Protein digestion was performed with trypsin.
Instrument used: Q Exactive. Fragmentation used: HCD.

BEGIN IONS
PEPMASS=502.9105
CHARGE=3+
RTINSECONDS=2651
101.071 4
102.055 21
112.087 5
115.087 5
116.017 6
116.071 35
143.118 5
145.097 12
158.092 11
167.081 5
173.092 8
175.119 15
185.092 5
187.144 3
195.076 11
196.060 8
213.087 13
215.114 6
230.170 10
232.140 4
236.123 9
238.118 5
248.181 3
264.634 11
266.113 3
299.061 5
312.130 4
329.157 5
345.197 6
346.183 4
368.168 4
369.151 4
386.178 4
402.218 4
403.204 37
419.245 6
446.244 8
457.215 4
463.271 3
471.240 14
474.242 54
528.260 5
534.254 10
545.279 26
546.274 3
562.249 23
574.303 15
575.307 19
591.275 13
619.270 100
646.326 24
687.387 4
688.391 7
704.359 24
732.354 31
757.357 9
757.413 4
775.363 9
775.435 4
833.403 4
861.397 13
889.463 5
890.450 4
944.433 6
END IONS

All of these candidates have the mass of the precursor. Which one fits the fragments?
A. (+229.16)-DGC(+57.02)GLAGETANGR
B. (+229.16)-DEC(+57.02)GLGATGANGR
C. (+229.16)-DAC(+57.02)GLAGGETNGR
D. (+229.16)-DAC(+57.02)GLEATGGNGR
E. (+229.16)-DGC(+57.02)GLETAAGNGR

Best fit: E

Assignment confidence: almost certain, 99%
Explained peaks: b4 619.270 | y5 474.242 | y4 403.204 | b5 732.354 | y6 545.279 | y7 646.326 | a5 704.359 | b3 562.249 | E immonium 102.055 | y1 175.119 | b6 861.397 | a4 591.275 | internal TA-CO 145.097 | y1-NH3 158.092 | cleaved tag 230.170 | a3 534.254 | y8-H2O 757.357 | y8 775.363 | internal TA 173.092 | y2-NH3 215.114 | b7-H2O 944.433 | b1 345.197 | R-NH3 immonium 112.087 | y3-NH3 329.157 | y2 232.140 | a6 833.403 | y5-NH3 457.215 | y3 346.183 | y4-NH3 386.178 | b2 402.218